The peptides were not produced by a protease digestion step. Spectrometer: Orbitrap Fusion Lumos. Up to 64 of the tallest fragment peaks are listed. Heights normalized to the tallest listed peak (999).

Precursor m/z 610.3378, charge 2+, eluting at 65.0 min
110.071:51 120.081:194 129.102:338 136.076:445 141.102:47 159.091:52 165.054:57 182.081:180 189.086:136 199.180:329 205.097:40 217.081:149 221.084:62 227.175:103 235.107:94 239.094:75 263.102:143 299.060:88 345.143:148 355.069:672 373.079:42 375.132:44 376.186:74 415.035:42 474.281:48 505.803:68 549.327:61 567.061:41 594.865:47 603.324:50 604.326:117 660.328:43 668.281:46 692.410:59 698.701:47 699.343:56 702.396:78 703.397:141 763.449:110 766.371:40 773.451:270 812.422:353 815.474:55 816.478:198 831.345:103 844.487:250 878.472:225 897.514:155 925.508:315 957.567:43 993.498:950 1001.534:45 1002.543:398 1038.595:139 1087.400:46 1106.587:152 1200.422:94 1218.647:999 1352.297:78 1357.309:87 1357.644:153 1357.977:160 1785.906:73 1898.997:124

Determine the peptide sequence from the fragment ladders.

The uncharged mass of the precursor at m/z 610.3378 (2+) is 1218.661 Da.

y ions: C-terminus first, starting mass water plus a proton (19.018):
y1 182.081: +163.063 = Y
y? 692.410: +510.329 = an unassigned stretch
y? 763.449: +71.039 = A
y? 878.472: +115.023 = D
y? 993.498: +115.026 = D
y? 1106.587: +113.089 = L/I
Taking the last y ion from MH+ leaves 113.08 = L/I

b series | from N-terminus | start H+ (1.007):
b2 227.175: +226.168 = tentatively L/I + L/I
b? 812.422: +585.247 = an unassigned stretch
b? 925.508: +113.086 = L/I
b? 1038.595: +113.087 = L/I
Remaining mass between the last b ion and MH+ - H2O: 163.06 = Y

From b 812.422, y 692.410 and the neutral mass: 284.16 = possibly Q + R

From these steps alone: LLDDA[284.16]LLY. Each L may be isoleucine.

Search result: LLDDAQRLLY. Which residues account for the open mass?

The gap of 284.16 is QR, calculated 284.160.
Calculated mass 1218.661 Da; observed 1218.661 Da.

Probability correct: 0.99
Annotation: y1 = 182.081 | y5 = 692.410 | y6 = 763.449 | y7 = 878.472 | y8 = 993.498 | y9 = 1106.587 | b2 = 227.175 | b7 = 812.422 | b8 = 925.508 | b9 = 1038.595 | a2 = 199.180 | a8 = 897.514 | Imm-Y = 136.076
Probably mixed in: SEGELVELRW, 2+, precursor 609.31. Ions: y1 = 205.097 | b2 = 217.081 | y3 = 474.281 | y4 = 603.324 | y5 = 702.396 | y6 = 815.474 | y8 = 1001.534